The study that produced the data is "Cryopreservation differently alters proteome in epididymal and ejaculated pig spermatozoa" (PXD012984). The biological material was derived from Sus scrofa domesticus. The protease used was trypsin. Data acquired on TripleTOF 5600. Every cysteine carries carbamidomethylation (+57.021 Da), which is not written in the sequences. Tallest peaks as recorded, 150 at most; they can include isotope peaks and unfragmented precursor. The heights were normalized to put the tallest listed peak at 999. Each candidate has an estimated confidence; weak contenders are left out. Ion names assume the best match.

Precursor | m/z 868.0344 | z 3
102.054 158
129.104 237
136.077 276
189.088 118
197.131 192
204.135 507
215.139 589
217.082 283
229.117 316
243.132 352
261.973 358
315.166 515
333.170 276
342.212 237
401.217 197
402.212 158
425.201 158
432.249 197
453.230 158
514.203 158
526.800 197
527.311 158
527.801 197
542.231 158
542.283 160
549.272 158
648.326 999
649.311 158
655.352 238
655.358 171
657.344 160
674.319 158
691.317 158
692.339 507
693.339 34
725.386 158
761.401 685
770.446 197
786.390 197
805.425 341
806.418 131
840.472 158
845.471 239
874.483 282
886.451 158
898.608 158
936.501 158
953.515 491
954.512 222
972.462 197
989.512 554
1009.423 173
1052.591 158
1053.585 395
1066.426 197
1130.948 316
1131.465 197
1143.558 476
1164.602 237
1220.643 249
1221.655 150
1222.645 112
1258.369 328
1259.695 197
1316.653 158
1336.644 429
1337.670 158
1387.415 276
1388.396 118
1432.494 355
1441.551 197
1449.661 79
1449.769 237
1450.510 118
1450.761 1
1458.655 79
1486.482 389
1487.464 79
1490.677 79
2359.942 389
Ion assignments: 1066.426: y18 2+; 2359.942: y20 +LD; 243.132: b2 +[Acetyl]-LS; 542.283: b5 +LDA; 1131.465: b10; 453.230: b4-H2O; 215.139: a2; 102.054: imm E; 136.077: imm Y
Putative peptide: [Acetyl]-LSLDADTDEENALSPETCYECK
Estimated confidence: possible, 60%
Measured neutral mass: 2601.081 Da